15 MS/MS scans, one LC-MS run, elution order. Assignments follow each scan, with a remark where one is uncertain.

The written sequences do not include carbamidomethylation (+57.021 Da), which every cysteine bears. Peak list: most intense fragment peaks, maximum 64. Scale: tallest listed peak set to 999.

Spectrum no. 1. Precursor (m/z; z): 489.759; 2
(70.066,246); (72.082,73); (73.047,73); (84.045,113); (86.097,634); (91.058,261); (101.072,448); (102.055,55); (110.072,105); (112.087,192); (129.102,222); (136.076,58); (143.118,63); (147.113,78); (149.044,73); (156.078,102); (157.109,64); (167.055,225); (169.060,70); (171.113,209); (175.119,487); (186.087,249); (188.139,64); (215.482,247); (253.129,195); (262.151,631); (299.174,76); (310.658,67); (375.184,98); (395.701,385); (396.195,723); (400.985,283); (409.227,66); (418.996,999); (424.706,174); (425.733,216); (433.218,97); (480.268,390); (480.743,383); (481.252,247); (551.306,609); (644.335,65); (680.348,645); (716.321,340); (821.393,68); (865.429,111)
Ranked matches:
* LGQEAARPH (confidence 99%)
Calculated monoisotopic mass: 977.5043 Da | Bonds covered: 8 of 8 | Taxon: Frankia alni
Assignments: 156.08 (y1); 253.13 (y2); 409.23 (y3); 480.27 (y4); 551.31 (y5); 680.35 (y6); 865.43 (y8); 433.22 (y8^2); 171.11 (b2); 299.17 (b3); 395.70 (y7-H2O^2); 396.20 (y7-NH3^2); 424.71 (y8-NH3^2); 143.12 (a2); 481.25 (precursor-NH3^2); 186.09 (int(GQ)); 70.07 (imm(P)); 84.05 (imm(E-H2O)); 86.10 (imm(L/I)); 101.07 (imm(Q)); 102.06 (imm(E)); 110.07 (imm(H)); 112.09 (imm(R-NH3))

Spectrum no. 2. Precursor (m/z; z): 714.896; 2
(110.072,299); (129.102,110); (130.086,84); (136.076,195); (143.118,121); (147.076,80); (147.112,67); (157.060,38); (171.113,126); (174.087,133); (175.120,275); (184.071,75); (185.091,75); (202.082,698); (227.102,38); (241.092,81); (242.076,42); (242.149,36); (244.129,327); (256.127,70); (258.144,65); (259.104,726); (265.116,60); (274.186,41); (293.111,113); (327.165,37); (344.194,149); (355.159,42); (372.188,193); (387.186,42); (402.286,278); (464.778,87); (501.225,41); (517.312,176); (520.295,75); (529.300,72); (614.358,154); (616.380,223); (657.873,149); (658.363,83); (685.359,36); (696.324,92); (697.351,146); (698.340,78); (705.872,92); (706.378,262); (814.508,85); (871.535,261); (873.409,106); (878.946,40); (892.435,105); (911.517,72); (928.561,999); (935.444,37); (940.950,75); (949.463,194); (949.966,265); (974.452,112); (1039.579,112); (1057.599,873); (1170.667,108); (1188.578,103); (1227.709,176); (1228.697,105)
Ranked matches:
* NSGLEGGVVVDKVR (confidence 99%)
Calculated monoisotopic mass: 1427.7732 Da | Bonds covered: 12 of 13
Assignments: 175.12 (y1); 274.19 (y2); 402.29 (y3); 517.31 (y4); 616.38 (y5); 814.51 (y7); 871.54 (y8); 928.56 (y9); 464.78 (y9^2); 1057.60 (y10); 529.30 (y10^2); 1170.67 (y11); 1227.71 (y12); 614.36 (y12^2); 657.87 (y13^2); 202.08 (b2); 259.10 (b3); 372.19 (b4); 501.23 (b5); 911.52 (y9-NH3); 1039.58 (y10-H2O); 520.30 (y10-H2O^2); 184.07 (b2-H2O); 241.09 (b3-H2O); 242.08 (b3-NH3); 355.16 (b4-NH3); 696.32 (b8-H2O); 174.09 (a2); 344.19 (a4); 706.38 (precursor-NH3^2); 143.12 (int(GL-CO)); 171.11 (int(GL)); 244.13 (int(DK)); 258.14 (int(SGL)); 387.19 (int(SGLE))

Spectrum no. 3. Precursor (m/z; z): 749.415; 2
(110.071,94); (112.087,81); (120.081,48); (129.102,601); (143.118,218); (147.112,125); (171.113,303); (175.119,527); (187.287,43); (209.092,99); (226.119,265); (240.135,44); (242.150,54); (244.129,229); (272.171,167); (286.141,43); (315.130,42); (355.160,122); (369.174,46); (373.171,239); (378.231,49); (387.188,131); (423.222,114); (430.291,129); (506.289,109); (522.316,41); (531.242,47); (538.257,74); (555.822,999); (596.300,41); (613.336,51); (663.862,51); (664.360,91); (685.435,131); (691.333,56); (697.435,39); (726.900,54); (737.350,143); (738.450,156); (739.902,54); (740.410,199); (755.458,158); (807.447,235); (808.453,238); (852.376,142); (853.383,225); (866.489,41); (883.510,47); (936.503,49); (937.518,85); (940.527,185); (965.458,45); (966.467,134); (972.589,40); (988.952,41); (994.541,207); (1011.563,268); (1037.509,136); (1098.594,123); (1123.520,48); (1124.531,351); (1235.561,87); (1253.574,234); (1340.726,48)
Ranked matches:
* GLTDVGAQPVEVRR via the M+1 peak (confidence 99%)
Calculated monoisotopic mass: 1495.8107 Da | Bonds covered: 8 of 13 | Taxon: Frankia alni
Assignments: 175.12 (y1); 430.29 (y3); 755.46 (y6); 883.51 (y7); 1011.56 (y9); 506.29 (y9^2); 555.82 (y10^2); 613.34 (y11^2); 663.86 (y12^2); 171.11 (b2); 387.19 (b4); 866.49 (y7-NH3); 937.52 (y8-NH3); 994.54 (y9-NH3); 369.17 (b4-H2O); 596.30 (b7-H2O); 143.12 (a2); 739.90 (precursor-H2O^2); 373.17 (int(TDVG)); 112.09 (imm(R-NH3)); 664.36 (y12^2 iso1); 740.41 (precursor-H2O^2 iso1)

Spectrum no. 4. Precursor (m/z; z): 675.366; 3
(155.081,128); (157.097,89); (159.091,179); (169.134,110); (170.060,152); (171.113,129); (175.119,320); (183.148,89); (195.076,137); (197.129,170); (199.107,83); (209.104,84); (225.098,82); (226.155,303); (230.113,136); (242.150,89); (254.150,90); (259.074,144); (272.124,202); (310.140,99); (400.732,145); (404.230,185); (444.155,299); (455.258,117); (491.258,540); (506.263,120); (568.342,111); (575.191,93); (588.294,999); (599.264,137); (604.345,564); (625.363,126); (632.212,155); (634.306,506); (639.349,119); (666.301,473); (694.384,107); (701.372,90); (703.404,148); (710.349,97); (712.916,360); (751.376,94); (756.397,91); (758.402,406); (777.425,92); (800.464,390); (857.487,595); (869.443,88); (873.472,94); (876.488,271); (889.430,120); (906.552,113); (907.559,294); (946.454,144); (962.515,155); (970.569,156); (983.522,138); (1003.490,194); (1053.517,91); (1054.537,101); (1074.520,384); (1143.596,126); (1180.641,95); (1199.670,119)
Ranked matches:
* VGDPTEPKTQIGPVISASAR via the M+1 peak (confidence 99%)
Calculated monoisotopic mass: 2022.0746 Da | Bonds covered: 14 of 19 | Taxon: Frankia alni
Assignments: 175.12 (y1); 404.23 (y4); 491.26 (y5); 604.35 (y6); 703.40 (y7); 800.46 (y8); 400.73 (y8^2); 857.49 (y9); 970.57 (y10); 1199.67 (y12); 712.92 (y14^2); 777.43 (y15^2); 876.49 (y17^2); 962.52 (y19^2); 157.10 (b2); 272.12 (b3); 599.26 (b6); 1053.52 (b10); 701.37 (b14-H2O^2); 758.40 (b15-NH3^2); 230.11 (int(ASA)); 254.15 (int(GPV)); 455.26 (int(PKTQ)); 568.34 (int(PKTQI))

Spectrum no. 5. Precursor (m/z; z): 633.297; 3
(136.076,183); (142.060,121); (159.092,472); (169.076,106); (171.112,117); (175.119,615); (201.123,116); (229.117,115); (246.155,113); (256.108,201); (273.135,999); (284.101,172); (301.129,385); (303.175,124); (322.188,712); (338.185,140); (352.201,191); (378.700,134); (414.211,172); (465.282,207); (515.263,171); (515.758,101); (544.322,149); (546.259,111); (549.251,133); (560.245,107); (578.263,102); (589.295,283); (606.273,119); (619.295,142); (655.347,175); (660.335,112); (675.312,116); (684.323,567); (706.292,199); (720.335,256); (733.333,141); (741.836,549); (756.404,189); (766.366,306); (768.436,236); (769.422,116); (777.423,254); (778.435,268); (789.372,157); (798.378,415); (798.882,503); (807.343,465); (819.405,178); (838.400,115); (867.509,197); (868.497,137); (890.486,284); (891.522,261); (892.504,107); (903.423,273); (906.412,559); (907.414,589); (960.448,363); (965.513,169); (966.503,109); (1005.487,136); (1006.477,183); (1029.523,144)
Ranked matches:
* NWLDVGGGHGHFCNVAR via the M+2 peak (confidence 99%)
Calculated monoisotopic mass: 1894.8645 Da | Bonds covered: 11 of 16 | Taxon: Frankia alni
Assignments: 175.12 (y1); 246.16 (y2); 619.30 (y5); 766.37 (y6); 903.42 (y7); 960.45 (y8); 549.25 (y9^2); 606.27 (y11^2); 684.32 (y13^2); 741.84 (y14^2); 798.38 (y15^2); 301.13 (b2); 414.21 (b3); 733.33 (y14-NH3^2); 789.37 (y15-H2O^2); 284.10 (b2-NH3); 273.14 (a2); 159.09 (imm(W)); 798.88 (y15^2 iso1)

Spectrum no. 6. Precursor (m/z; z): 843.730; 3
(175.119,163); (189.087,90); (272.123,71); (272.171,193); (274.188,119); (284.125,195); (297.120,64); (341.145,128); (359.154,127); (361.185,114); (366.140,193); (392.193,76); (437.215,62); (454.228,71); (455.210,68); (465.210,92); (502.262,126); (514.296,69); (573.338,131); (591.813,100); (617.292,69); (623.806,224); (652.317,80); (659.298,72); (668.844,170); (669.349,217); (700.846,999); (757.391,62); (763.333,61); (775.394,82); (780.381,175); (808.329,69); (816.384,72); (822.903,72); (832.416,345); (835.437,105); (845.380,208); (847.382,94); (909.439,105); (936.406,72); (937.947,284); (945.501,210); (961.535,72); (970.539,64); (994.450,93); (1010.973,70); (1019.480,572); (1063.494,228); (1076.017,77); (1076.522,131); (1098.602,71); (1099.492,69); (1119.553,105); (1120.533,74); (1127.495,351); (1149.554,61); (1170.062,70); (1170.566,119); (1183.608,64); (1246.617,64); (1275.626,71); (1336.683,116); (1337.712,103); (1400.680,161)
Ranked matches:
* STTSIYGSSPRDPALFTEDTEPR via the M+2 peak (confidence 90%)
Calculated monoisotopic mass: 2526.1874 Da | Bonds covered: 12 of 22 | Taxon: Frankia alni
Assignments: 175.12 (y1); 272.17 (y2); 502.26 (y4); 617.29 (y5); 847.38 (y7); 994.45 (y8); 1275.63 (y11); 909.44 (y16^2); 937.95 (y17^2); 1019.48 (y18^2); 1076.02 (y19^2); 1170.06 (y21^2); 780.38 (y21^3); 189.09 (b2); 1010.97 (y18-NH3^2); 272.12 (b3-H2O); 359.15 (b4-H2O); 1120.53 (b11-NH3); 284.13 (int(DPA)); 1076.52 (y19^2 iso1); 1170.57 (y21^2 iso1)

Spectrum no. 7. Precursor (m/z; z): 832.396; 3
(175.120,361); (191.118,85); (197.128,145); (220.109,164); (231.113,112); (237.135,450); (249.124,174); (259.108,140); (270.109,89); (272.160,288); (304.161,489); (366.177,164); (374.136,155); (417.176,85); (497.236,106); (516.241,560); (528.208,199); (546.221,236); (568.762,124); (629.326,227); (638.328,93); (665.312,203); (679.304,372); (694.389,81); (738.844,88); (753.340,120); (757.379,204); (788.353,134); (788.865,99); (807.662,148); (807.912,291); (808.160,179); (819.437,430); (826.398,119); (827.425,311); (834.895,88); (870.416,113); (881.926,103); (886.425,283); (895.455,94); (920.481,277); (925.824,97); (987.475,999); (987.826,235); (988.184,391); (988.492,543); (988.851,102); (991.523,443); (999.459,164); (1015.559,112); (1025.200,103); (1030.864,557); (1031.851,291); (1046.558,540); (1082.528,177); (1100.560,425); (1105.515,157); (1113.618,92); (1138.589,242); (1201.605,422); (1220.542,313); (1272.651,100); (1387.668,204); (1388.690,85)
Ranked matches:
* RAELIEDYN[Deamidated]DHFATPYIAAER (confidence 98%)
Calculated monoisotopic mass: 2494.1765 Da | Bonds covered: 9 of 20 | Taxon: Frankia alni
Assignments: 175.12 (y1); 304.16 (y2); 819.44 (y7); 920.48 (y8); 991.52 (y9); 1138.59 (y10); 638.33 (y11^2); 834.90 (y14^2); 827.43 (b7); 1105.52 (b9); 1220.54 (b10); 679.30 (b11^2); 788.35 (b13^2); 629.33 (y11-H2O^2); 694.39 (b6-H2O); 826.40 (precursor-H2O^3)

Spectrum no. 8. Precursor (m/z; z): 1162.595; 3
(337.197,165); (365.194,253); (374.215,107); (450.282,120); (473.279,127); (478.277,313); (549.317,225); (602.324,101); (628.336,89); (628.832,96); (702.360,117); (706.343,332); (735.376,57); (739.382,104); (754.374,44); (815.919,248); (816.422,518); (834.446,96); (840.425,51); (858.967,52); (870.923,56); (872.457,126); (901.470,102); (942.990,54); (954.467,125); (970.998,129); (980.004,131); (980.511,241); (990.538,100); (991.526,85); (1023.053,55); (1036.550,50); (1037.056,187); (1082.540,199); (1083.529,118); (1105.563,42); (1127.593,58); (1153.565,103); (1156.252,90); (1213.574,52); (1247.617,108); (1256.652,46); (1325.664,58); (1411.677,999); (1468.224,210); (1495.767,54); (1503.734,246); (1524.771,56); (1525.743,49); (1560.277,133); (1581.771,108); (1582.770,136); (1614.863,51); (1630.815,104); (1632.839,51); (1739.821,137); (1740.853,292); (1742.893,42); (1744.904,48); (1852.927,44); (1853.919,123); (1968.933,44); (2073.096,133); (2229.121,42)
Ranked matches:
* AVGHLAGEVGVHQ[Deamidated]FLDIGTGLPTMQNTHEVAQR via the M+2 peak (confidence 90%)
Calculated monoisotopic mass: 3482.7365 Da | Bonds covered: 23 of 32 | Taxon: Frankia alni
Assignments: 374.22 (y3); 473.28 (y4); 602.32 (y5); 739.38 (y6); 840.43 (y7); 954.47 (y8); 1082.54 (y9); 1213.57 (y10); 1411.68 (y12); 706.34 (y12^2); 1524.77 (y13); 1581.77 (y14); 1739.82 (y16); 1852.93 (y17); 1247.62 (y22^2); 1325.66 (y24^2); 1468.22 (y27^2); 1503.73 (y28^2); 1560.28 (y29^2); 365.19 (b4); 478.28 (b5); 549.32 (b6); 735.38 (b8); 834.45 (b9); 990.54 (b11); 1127.59 (b12); 1256.65 (b13); 628.83 (b13^2); 702.36 (b14^2); 816.42 (b16^2); 1744.90 (b17); 901.47 (b18^2); 980.51 (b20^2); 2073.10 (b21); 1037.06 (b21^2); 754.37 (y13-NH3^2); 1105.56 (y20-H2O^2); 942.99 (b19-H2O^2); 1582.77 (b31-NH3^2); 337.20 (a4); 450.28 (a5); 1156.25 (precursor-NH3^3); 1853.92 (y17 iso1)

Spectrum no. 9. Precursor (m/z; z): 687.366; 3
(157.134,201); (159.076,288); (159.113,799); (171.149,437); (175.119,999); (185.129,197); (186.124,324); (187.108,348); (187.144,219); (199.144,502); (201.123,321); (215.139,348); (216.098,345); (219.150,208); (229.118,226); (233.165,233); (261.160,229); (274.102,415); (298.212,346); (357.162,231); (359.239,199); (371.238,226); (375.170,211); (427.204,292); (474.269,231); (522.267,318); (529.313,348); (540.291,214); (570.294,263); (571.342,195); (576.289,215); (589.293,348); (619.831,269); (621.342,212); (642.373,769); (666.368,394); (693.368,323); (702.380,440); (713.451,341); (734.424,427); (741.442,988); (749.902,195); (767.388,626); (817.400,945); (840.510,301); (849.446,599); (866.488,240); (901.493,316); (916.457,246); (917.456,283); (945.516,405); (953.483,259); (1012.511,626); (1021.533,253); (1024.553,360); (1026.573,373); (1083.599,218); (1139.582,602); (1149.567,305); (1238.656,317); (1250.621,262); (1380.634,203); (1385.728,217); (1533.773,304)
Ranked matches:
* SVCTLLFVDGTSLHGTPVR via the M+1 peak (confidence 90%)
Calculated monoisotopic mass: 2058.0568 Da | Bonds covered: 11 of 18 | Taxon: Frankia alni
Assignments: 175.12 (y1); 371.24 (y3); 186.12 (y3^2); 529.31 (y5); 666.37 (y6); 866.49 (y8); 1024.55 (y10); 1139.58 (y11); 570.29 (y11^2); 1238.66 (y12); 619.83 (y12^2); 1385.73 (y13); 693.37 (y13^2); 749.90 (y14^2); 187.11 (b2); 849.45 (y8-NH3); 159.11 (a2); 274.10 (int(DGT)); 357.16 (int(CTL-H2O)); 375.17 (int(CTL))

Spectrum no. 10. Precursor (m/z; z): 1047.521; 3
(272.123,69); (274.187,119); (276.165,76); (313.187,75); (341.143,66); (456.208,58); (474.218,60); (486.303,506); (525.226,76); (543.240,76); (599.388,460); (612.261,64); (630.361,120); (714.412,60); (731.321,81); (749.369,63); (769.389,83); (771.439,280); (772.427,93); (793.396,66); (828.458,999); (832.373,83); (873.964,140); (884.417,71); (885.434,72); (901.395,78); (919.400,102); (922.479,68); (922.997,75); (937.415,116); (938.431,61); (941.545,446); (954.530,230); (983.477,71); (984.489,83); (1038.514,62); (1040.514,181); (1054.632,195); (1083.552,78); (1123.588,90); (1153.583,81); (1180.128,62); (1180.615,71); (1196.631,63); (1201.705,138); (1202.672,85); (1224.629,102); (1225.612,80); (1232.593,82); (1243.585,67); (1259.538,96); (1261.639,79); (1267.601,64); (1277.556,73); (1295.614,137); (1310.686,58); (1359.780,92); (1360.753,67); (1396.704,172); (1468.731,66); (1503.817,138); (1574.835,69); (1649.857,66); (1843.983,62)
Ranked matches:
* STTTTSSTTSPDGAPTAAGSGTFLLGGDLPITR via the M+2 peak (confidence 90%)
Calculated monoisotopic mass: 3137.5364 Da | Bonds covered: 14 of 32 | Taxon: Frankia alni
Assignments: 276.17 (y2); 486.30 (y4); 599.39 (y5); 714.41 (y6); 771.44 (y7); 828.46 (y8); 941.55 (y9); 1054.63 (y10); 1201.71 (y11); 1359.78 (y13); 1503.82 (y15); 1574.84 (y16); 873.96 (y18^2); 1843.98 (y19); 1083.55 (y23-H2O^2); 272.12 (b3-H2O); 474.22 (b5-H2O); 937.42 (b10-H2O); 1277.56 (b14-H2O); 341.14 (int(PDGA))

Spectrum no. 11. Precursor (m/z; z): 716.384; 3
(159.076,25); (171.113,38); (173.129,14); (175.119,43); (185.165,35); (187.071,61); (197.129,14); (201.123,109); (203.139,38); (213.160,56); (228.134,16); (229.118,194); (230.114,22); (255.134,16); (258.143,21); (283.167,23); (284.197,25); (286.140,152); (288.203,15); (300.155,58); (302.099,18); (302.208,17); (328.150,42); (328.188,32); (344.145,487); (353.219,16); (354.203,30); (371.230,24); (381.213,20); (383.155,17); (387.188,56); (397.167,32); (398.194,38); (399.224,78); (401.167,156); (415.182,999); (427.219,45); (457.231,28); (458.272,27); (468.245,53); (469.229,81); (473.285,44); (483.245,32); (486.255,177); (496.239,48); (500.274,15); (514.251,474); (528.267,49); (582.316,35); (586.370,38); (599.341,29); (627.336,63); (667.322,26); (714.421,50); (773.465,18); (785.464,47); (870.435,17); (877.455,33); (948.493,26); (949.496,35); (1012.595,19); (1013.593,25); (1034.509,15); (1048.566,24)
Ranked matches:
* TGAAVGGENLYVN[Deamidated]LAQIGQIR via the M+2 peak (confidence 60%)
* TGAAVGGEN[Deamidated]LYVNLAQIGQIR via the M+2 peak (confidence 20%)
* TGAAVGGENLYVNLAQIGQIR via the M+3 peak (confidence 10%)
The 1 Da shift has two readings: isotope or deamidation.
Taxon: Frankia alni
Assignments, taking the likeliest candidate: 175.12 (y1); 288.20 (y2); 473.29 (y4); 586.37 (y5); 714.42 (y6); 785.46 (y7); 159.08 (b2); 230.11 (b3); 870.44 (b10)

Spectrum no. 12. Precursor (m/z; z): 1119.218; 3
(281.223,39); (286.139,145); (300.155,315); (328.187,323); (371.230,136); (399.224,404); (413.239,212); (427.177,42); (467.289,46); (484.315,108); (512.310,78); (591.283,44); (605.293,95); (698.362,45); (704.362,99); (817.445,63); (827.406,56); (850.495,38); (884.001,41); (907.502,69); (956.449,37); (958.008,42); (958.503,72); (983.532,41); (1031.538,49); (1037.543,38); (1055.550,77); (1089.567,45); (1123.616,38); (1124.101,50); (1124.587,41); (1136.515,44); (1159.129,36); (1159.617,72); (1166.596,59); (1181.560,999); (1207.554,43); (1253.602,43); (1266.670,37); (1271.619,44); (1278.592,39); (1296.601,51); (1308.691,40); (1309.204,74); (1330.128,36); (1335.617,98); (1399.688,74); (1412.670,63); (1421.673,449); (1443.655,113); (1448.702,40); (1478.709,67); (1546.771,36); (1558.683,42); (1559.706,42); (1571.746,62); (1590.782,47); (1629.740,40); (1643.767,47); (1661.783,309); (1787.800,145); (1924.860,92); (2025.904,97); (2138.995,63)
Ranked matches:
* LVDALPSGSYLVLTHGTADFDPGAEEFAAAYR via the M+2 peak (confidence 90%)
Calculated monoisotopic mass: 3352.6252 Da | Bonds covered: 15 of 31 | Taxon: Frankia alni
Assignments: 698.36 (y6); 827.41 (y7); 956.45 (y8); 1181.56 (y11); 591.28 (y11^2); 1296.60 (y12); 1443.66 (y13); 1558.68 (y14); 1629.74 (y15); 1787.80 (y17); 1924.86 (y18); 2025.90 (y19); 2139.00 (y20); 1421.67 (y27^2); 328.19 (b3); 399.22 (b4); 512.31 (b5); 1278.59 (y12-H2O); 1412.67 (y27-H2O^2); 371.23 (a4); 484.32 (a5); 286.14 (int(VDA)); 300.16 (int(DAL)); 605.29 (int(PSGSYL))

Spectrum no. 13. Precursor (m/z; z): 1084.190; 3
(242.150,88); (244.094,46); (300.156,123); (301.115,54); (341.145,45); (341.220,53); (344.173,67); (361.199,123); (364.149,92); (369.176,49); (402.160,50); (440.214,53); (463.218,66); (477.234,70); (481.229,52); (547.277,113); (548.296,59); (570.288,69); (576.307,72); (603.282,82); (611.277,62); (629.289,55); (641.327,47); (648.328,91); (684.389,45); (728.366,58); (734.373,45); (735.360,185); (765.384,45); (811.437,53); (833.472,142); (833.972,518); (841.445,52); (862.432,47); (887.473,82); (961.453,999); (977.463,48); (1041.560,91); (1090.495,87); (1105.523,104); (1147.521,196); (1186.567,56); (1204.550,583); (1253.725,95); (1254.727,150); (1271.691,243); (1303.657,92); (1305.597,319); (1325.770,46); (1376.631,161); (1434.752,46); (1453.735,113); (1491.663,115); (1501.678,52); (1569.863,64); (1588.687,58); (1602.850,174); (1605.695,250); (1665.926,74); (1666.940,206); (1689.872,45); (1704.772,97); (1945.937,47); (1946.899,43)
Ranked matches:
* VAEYLSAGADQVVLQVNDATGGEPESTWWR via the M+2 peak (confidence 95%)
Calculated monoisotopic mass: 3247.5422 Da | Bonds covered: 21 of 29 | Taxon: Frankia alni
Assignments: 361.20 (y2); 547.28 (y3); 648.33 (y4); 735.36 (y5); 961.45 (y7); 481.23 (y7^2); 1090.50 (y8); 1147.52 (y9); 1204.55 (y10); 1305.60 (y11); 1376.63 (y12); 1491.66 (y13); 1605.70 (y14); 1704.77 (y15); 1945.94 (y17); 300.16 (b3); 463.22 (b4); 576.31 (b5); 734.37 (b7); 862.43 (b9); 977.46 (b10); 1105.52 (b11); 1303.66 (b13); 344.17 (y2-NH3); 1588.69 (y14-NH3); 1186.57 (b12-H2O); 242.15 (int(LQ)); 244.09 (int(DQ)); 301.12 (int(NDA)); 341.15 (int(GGEP)); 341.22 (int(VLQ)); 364.15 (int(AEY)); 477.23 (int(AEYL))

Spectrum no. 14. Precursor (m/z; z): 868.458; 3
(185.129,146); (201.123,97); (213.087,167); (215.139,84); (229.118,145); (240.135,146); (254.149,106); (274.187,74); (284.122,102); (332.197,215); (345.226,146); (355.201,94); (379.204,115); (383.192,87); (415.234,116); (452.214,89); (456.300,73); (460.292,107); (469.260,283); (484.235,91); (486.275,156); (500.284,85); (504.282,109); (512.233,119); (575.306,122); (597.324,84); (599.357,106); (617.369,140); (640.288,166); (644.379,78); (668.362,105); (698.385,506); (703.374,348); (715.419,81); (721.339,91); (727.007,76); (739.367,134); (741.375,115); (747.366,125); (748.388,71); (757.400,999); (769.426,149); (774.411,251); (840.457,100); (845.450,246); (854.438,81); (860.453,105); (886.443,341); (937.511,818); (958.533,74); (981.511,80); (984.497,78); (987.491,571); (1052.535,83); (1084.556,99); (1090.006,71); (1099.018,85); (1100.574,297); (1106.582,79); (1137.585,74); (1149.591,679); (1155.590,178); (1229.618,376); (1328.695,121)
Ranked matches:
* ASLTDPGVTEIAWLPDPAAPTPLDR (confidence 90%)
Calculated monoisotopic mass: 2602.3279 Da | Bonds covered: 10 of 24 | Taxon: Frankia alni
Assignments: 500.28 (y4); 698.39 (y6); 769.43 (y7); 840.46 (y8); 937.51 (y9); 469.26 (y9^2); 1052.54 (y10); 1149.59 (y11); 741.38 (b8); 1084.56 (b11); 1155.59 (b12); 254.15 (b3-H2O); 355.20 (b4-H2O); 1137.59 (b12-H2O); 240.14 (int(PAA)); 284.12 (int(DPA)); 452.21 (int(PDPAA)); 597.32 (int(PGVTEI))

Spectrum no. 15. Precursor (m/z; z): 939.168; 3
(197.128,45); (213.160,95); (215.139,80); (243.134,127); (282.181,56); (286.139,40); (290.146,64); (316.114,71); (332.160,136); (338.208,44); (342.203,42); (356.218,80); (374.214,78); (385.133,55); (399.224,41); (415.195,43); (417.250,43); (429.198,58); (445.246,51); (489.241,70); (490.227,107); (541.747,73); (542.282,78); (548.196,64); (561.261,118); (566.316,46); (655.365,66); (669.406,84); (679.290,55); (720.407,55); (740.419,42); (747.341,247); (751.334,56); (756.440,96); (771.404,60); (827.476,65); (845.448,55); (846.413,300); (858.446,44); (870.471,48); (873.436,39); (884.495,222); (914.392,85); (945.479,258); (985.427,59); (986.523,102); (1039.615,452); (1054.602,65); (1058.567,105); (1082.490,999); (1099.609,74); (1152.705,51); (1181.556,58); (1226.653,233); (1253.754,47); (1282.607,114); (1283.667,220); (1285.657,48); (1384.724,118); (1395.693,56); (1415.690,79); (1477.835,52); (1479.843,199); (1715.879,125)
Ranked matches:
* ELLLDAPAYLPSFTGPALVVWAAEDR via the M+1 peak (confidence 99%)
Calculated monoisotopic mass: 2813.4640 Da | Bonds covered: 14 of 25 | Taxon: Frankia alni
Assignments: 290.15 (y2); 490.23 (y4); 561.26 (y5); 747.34 (y6); 846.41 (y7); 945.48 (y8); 1058.57 (y9); 1226.65 (y11); 1384.72 (y13); 1715.88 (y16); 858.45 (y16^2); 243.13 (b2); 356.22 (b3); 655.37 (b6); 986.52 (b9); 1099.61 (b10); 415.20 (y7-NH3^2); 338.21 (b3-H2O); 566.32 (b5-H2O); 215.14 (a2); 282.18 (int(PAL)); 316.11 (int(AED)); 332.16 (int(PAY)); 342.20 (int(LLD)); 445.25 (int(PAYL))

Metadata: Organism: Frankia alni ACN14a. The sample: strain: ACN14a. Protease for the digest: trypsin. Acquisition instrument: Q Exactive.